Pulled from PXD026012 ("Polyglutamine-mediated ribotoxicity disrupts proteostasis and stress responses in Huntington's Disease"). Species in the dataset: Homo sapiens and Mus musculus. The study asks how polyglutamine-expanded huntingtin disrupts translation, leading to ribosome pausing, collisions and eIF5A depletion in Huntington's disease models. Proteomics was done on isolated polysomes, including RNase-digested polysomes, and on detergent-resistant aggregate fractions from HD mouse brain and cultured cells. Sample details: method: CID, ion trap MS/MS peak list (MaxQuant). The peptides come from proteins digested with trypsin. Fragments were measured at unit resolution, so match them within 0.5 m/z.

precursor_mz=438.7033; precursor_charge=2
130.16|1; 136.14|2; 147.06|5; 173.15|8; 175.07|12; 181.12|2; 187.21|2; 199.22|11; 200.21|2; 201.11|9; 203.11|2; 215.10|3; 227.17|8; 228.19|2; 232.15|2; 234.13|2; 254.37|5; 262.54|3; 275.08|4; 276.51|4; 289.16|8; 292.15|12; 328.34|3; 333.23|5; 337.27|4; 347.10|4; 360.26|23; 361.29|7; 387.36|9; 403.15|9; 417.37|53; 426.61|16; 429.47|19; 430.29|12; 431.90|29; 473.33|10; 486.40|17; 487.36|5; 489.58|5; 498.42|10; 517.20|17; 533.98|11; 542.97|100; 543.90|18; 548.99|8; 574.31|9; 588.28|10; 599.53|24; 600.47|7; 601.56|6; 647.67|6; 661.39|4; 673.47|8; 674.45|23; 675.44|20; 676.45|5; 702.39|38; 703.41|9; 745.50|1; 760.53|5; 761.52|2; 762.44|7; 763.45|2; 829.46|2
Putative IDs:
1. (carb)-MGGDIANR (confidence 85%)
Molecular formula: C33H57N13O13S
Theoretical neutral mass: 875.3920 Da
Bond coverage: 4 of 7
Observed mass: 875.392 Da
Order not shown by the fragments: G3-D4, A6-R8
Assigned peaks: 360.26 = y(3) | 473.33 = y(4) | 702.39 = y(7) | 232.15 = b(2) | 517.20 = b(5) | 215.10 = b(2)-NH3 | 147.06 = a(1) | 175.07 = b(1) or y(1) | 588.28 = b(6) or y(5) | 361.29 = y(3) isotope | 703.41 = y(7) isotope